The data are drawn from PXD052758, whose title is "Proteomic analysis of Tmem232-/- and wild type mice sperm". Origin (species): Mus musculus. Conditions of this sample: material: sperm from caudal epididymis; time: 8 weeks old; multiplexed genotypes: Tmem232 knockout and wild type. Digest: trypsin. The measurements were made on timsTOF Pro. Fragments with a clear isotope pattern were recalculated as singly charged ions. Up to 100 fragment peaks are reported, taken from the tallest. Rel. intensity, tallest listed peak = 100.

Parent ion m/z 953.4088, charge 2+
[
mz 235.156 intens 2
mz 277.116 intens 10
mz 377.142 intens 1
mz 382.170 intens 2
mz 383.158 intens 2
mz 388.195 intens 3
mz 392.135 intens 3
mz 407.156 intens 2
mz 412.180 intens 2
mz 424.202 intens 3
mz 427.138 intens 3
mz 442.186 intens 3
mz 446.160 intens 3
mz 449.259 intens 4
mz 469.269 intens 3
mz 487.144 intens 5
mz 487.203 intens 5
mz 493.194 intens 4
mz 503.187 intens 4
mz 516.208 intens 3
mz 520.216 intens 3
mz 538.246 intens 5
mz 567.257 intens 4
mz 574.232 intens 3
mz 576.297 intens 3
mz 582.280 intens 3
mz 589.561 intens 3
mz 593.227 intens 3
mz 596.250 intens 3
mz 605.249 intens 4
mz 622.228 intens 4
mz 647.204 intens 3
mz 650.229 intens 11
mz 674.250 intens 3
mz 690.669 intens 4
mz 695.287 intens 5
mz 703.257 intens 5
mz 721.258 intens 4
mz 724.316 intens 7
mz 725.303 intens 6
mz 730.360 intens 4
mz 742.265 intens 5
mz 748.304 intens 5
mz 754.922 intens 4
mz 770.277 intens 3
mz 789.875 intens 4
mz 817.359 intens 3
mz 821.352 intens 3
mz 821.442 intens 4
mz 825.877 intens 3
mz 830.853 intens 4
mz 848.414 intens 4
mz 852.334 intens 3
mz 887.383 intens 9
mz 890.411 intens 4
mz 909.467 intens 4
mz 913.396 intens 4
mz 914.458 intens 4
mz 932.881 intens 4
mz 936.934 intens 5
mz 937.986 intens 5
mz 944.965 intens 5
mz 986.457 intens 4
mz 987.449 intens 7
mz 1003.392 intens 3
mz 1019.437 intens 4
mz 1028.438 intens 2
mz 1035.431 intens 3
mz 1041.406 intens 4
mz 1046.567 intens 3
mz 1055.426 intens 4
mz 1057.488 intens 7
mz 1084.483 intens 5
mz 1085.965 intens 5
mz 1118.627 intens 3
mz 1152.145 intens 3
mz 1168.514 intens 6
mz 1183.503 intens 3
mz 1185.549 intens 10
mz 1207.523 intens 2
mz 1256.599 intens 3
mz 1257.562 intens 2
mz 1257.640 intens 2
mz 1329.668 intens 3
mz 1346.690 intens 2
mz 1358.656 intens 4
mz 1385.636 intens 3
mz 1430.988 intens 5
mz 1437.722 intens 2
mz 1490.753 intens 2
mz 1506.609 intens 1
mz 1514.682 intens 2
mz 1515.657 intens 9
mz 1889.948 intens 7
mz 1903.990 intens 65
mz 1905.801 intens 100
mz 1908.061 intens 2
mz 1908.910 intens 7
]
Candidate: FEDEEAQAVYWHSSAH
Chance of being right: 99%
Formula: C85H112N22O29
Calculated mass: 1904.7966 Da
Mass error: +3.4 ppm
Explained intensity: 36%
Cleavages seen: 10 of 15
Protein match: Threonine--tRNA ligase 1, cytoplasmic (Tars1, Q9D0R2)
Location: 143-158
Specificity: one end was not made by the enzyme
Fragment ions:
  277.116 b2
  503.187 b4-H2O
  520.216 y5-H2O
  538.246 y5
  650.229 b5
  703.257 b6-H2O
  721.258 b6
  724.316 y6
  887.383 y7
  986.457 y8
  1019.437 b9
  1057.488 y9
  1168.514 y10-NH3
  1185.549 y10
  1256.599 y11
  1385.636 y12
  1514.682 y13
  1905.801 parent